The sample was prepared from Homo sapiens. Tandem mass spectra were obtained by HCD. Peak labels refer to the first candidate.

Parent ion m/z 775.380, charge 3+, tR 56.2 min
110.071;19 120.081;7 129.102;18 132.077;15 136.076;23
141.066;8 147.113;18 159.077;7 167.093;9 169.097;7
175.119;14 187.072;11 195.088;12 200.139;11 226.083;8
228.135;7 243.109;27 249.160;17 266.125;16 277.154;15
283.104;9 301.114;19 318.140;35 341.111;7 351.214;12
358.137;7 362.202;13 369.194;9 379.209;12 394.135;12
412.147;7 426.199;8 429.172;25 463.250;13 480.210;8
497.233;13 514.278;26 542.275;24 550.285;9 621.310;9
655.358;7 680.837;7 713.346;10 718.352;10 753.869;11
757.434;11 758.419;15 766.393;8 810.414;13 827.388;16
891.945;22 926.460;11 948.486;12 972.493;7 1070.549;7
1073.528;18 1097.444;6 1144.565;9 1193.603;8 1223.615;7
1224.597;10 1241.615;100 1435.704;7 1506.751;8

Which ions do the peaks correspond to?
147.113	y1
362.202	y3
463.250	y4
550.285	y5
713.346	y6
827.388	y7
926.460	y8
1073.528	y9
1144.565	y10
1241.615	y11
621.310	y11 2+
1435.704	y13
718.352	y13 2+
1506.751	y14
753.869	y14 2+
810.414	y15 2+
891.945	y16 2+
948.486	y17 2+
187.072	b2
301.114	b3
429.172	b4
129.102	y1-H2O
1223.615	y11-H2O
1224.597	y11-NH3
680.837	y12-H2O 2+
283.104	b3-H2O
412.147	b4-NH3
159.077	a2
167.093	internal-GH-CO
169.097	internal-PA
195.088	internal-GH
243.109	internal-NQ
249.160	internal-IY-CO
266.125	internal-AGH
277.154	internal-IY
358.137	internal-DNQ
379.209	internal-IAGH
110.071	Imm-H
120.081	Imm-F
136.076	Imm-Y

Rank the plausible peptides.
ADNQIYIAGHPAFVNYSTSQK (confident, 99%)